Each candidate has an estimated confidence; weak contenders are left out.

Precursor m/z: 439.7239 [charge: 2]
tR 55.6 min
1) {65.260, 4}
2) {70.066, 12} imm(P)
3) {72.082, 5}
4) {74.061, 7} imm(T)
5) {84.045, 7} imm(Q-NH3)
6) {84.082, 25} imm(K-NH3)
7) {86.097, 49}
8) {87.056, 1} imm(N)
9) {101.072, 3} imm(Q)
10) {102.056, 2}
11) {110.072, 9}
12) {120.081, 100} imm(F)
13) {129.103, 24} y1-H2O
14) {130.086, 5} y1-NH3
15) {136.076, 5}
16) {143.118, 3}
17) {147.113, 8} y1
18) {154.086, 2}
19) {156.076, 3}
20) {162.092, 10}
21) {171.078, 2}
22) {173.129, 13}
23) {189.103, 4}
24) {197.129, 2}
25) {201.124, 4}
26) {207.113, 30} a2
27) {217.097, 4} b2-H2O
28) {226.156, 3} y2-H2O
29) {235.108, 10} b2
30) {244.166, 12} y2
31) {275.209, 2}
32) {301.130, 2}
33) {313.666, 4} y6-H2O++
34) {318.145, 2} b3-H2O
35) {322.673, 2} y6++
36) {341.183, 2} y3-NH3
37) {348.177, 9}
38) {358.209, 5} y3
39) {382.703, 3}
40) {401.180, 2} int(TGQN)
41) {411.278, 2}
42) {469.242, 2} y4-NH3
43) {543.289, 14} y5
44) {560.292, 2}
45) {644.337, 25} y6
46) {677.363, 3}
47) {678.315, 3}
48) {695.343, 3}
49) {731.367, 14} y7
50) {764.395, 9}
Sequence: FSTGQNPK (firm, 99%)
Modified residues: none | Error: +4.4 ppm | Matched intensity: 68% | Backbone bonds with an ion: 6 of 7 | Taxon: Homo sapiens

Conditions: The origin of the sample is Homo sapiens. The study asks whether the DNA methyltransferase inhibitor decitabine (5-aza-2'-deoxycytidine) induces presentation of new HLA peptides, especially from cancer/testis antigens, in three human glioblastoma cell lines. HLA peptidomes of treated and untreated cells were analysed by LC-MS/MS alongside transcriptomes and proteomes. Experimental condition: material: glioblastoma cell line cells. Tandem mass spectra were obtained by HCD.